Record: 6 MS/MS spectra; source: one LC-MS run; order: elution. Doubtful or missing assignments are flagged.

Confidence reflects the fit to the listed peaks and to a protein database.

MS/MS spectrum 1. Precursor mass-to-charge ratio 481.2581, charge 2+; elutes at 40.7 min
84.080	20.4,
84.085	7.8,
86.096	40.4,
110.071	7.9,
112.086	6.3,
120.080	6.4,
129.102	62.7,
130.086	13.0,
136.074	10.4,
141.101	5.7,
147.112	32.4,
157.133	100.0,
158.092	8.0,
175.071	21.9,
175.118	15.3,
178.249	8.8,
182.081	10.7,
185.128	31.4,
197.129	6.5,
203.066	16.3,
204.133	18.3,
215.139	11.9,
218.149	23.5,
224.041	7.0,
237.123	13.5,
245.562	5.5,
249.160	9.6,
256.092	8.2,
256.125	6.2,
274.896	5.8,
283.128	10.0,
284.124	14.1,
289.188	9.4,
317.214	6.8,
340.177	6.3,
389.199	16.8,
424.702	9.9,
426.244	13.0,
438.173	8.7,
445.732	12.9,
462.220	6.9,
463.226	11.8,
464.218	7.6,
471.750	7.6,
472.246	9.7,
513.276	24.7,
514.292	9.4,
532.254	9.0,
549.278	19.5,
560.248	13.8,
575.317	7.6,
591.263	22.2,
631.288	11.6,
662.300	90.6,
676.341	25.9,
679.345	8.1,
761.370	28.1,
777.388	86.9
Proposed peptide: AITYSHAAK
Match confidence: high
Could also be: none found
Modifications: none
Precursor error: -1.3 ppm
Peak annotations:
m/z 147.112: y1
m/z 218.149: y2
m/z 289.188: y3
m/z 426.244: y4
m/z 513.276: y5
m/z 676.341: y6
m/z 777.388: y7
m/z 389.199: y7 2+
m/z 445.732: y8 2+
m/z 185.128: b2
m/z 129.102: y1-H2O
m/z 130.086: y1-NH3
m/z 157.133: a2
m/z 472.246: precursor-H2O 2+
m/z 197.129: int IT-H2O
m/z 215.139: int IT
m/z 84.080: imm. K-NH3
m/z 86.096: imm. L/I
m/z 110.071: imm. H
m/z 136.074: imm. Y

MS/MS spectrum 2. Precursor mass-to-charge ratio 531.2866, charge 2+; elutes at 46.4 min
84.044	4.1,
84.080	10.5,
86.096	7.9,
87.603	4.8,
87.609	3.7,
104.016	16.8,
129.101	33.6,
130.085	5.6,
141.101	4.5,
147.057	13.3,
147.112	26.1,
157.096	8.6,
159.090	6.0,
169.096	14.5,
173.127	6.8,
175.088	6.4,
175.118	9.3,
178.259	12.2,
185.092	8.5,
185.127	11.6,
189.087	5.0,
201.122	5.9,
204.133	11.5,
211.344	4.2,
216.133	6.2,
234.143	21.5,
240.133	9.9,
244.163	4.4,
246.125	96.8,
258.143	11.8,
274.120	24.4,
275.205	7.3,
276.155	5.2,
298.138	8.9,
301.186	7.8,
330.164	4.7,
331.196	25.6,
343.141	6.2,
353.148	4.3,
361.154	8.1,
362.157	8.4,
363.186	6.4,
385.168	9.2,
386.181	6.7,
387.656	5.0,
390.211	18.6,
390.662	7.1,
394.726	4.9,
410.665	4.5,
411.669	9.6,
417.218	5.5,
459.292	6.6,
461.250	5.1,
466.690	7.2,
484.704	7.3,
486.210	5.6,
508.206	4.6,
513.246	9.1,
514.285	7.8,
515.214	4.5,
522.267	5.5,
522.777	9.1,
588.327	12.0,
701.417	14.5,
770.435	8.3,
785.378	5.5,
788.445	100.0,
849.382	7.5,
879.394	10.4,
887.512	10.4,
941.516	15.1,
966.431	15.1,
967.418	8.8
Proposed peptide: C[+71.0371]VSIEKPSK
Match confidence: fairly high
Could also be: none found
Peak annotations:
m/z 147.112: y1
m/z 234.143: y2
m/z 331.196: y3
m/z 459.292: y4
m/z 588.327: y5
m/z 701.417: y6
m/z 788.445: y7
m/z 394.726: y7 2+
m/z 887.512: y8
m/z 274.120: b2
m/z 361.154: b3
m/z 129.101: y1-H2O
m/z 130.085: y1-NH3
m/z 216.133: y2-H2O
m/z 770.435: y7-H2O
m/z 343.141: b3-H2O
m/z 147.057: a1
m/z 246.125: a2
m/z 522.777: precursor-NH3 2+
m/z 157.096: int PS-CO
m/z 173.127: int SI-CO
m/z 185.092: int PS
m/z 201.122: int SI
m/z 240.133: int EK-H2O
m/z 258.143: int EK
m/z 330.164: int SIE
m/z 84.044: imm. E-H2O
m/z 84.080: imm. K-NH3
m/z 86.096: imm. L/I

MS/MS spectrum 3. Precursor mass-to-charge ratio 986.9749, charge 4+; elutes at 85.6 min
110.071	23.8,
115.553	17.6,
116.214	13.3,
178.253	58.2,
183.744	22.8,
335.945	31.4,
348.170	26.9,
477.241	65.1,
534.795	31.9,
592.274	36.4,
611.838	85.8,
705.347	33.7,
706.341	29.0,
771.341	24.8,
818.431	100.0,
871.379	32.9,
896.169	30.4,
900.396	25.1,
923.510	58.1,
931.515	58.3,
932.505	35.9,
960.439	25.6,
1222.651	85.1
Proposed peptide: HDLHLGQELTESTVNHTNHSDDELPGHLLLDSGASR
Match confidence: low
Could also be: none found
Peak annotations:
m/z 477.241: y5
m/z 592.274: y6
m/z 705.347: y7
m/z 818.431: y8
m/z 931.515: y9
m/z 534.795: y10 2+
m/z 1222.651: y12
m/z 611.838: y12 2+
m/z 348.170: b3-H2O
m/z 110.071: imm. H

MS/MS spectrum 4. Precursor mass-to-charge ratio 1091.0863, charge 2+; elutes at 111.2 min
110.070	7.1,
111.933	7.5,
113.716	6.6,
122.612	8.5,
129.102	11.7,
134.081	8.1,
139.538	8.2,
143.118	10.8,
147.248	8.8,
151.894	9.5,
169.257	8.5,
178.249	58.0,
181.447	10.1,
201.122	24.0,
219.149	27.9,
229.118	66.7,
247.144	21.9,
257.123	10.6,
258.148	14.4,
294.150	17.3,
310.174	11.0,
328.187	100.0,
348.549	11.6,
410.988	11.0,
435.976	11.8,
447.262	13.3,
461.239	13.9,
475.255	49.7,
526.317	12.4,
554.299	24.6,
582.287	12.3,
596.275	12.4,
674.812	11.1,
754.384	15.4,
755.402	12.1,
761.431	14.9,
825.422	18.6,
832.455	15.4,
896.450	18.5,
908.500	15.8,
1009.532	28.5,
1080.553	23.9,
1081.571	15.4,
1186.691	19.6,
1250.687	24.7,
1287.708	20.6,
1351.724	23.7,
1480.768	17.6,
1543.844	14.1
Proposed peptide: DIVFVQQTGLALAAAEFLM[Oxidation]K
Match confidence: high
Could also be: none found
Modifications: oxidation on M19
Precursor error: +1.3 ppm
Peak annotations:
m/z 294.150: y2
m/z 554.299: y4
m/z 754.384: y6
m/z 825.422: y7
m/z 896.450: y8
m/z 1009.532: y9
m/z 1250.687: y12
m/z 1351.724: y13
m/z 229.118: b2
m/z 328.187: b3
m/z 475.255: b4
m/z 129.102: y1-H2O
m/z 832.455: y8-CH4SO
m/z 1543.844: y15-CH4SO
m/z 310.174: b3-H2O
m/z 201.122: a2
m/z 447.262: a4
m/z 219.149: int VF-CO
m/z 247.144: int VF
m/z 257.123: int QQ
m/z 461.239: int AEFL

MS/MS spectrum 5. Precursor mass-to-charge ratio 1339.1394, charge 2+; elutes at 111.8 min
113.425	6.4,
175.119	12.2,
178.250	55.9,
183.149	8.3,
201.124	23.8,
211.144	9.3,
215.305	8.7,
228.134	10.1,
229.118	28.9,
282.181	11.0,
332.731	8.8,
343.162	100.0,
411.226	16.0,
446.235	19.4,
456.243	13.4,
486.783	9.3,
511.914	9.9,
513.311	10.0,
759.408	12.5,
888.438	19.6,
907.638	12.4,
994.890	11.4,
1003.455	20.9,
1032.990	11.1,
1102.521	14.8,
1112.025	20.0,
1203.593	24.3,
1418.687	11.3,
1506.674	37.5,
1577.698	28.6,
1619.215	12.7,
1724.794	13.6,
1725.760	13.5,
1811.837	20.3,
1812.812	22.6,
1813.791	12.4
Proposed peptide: DINIPIAESFAC[+71.0371]ETVDEALEAAER
Match confidence: fairly high
Could also be: none found
Peak annotations:
m/z 175.119: y1
m/z 446.235: y4
m/z 759.408: y7
m/z 888.438: y8
m/z 1003.455: y9
m/z 1102.521: y10
m/z 1203.593: y11
m/z 1506.674: y13
m/z 1577.698: y14
m/z 1724.794: y15
m/z 1811.837: y16
m/z 229.118: b2
m/z 343.162: b3
m/z 456.243: b4
m/z 201.124: a2
m/z 183.149: int IP-CO
m/z 211.144: int IP
m/z 228.134: int IN
m/z 282.181: int PIA
m/z 411.226: int PIAE

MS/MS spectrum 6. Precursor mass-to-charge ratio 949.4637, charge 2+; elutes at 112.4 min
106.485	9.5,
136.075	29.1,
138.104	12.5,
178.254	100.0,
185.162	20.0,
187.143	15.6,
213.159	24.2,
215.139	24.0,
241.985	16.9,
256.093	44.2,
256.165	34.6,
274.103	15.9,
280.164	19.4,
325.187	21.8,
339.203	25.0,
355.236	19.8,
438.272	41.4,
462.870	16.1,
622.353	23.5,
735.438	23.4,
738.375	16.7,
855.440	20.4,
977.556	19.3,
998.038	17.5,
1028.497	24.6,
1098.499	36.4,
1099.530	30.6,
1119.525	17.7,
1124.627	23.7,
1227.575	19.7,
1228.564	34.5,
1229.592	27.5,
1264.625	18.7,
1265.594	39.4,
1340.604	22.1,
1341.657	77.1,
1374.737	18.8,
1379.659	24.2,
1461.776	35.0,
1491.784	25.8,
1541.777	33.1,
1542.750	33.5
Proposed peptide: DSAYSSYFELLNTFLK
Match confidence: fairly high
Could also be: none found
Modifications: none
Precursor error: -0.9 ppm
Peak annotations:
m/z 622.353: y5
m/z 735.438: y6
m/z 977.556: y8
m/z 1124.627: y9
m/z 1374.737: y11
m/z 1461.776: y12
m/z 274.103: b3
m/z 256.093: b3-H2O
m/z 136.075: imm. Y

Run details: Sample details: organism: Saccharomyces cerevisiae. The protease here was trypsin. The spectra were recorded with HCD fragmentation.